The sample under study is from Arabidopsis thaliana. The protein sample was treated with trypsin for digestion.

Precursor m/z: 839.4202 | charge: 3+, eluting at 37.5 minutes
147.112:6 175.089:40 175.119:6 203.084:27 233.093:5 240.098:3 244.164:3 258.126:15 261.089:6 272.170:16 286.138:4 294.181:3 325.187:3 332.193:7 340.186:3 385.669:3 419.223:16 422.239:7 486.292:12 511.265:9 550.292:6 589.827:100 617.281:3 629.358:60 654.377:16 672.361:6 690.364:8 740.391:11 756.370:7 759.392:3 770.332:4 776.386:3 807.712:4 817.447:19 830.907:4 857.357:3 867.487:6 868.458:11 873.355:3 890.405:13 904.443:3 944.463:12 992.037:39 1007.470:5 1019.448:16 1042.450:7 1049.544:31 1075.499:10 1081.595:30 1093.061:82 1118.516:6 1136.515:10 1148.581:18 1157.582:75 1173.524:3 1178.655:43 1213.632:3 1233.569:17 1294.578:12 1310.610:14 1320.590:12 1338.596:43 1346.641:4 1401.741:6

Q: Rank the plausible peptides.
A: AMESDYSVRPTTPPVQQPLSGQK
Chance of being right: 99%

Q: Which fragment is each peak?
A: 147.112 = y1 | 175.089 = a2 | 203.084 = b2 | 233.093 = internal-ME-CO | 261.089 = internal-ME | 294.181 = internal-PPV | 325.187 = internal-PVQ | 332.193 = y3 | 419.223 = y4 | 422.239 = internal-PPVQ | 550.292 = internal-PPVQQ | 589.827 = y11(2+) | 629.358 = y6 | 740.391 = y7-NH3 | 817.447 = y15(2+) | 868.458 = y8-NH3 | 992.037 = y18(2+) | 1049.544 = y19(2+) | 1081.595 = y10 | 1093.061 = y20(2+) | 1148.581 = y21-H2O(2+) | 1157.582 = y21(2+) | 1178.655 = y11 | 1320.590 = b12-H2O | 1338.596 = b12

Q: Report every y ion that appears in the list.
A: y1, y3, y4, y6, y10, y11, y15, y18, y19, y20 and y21.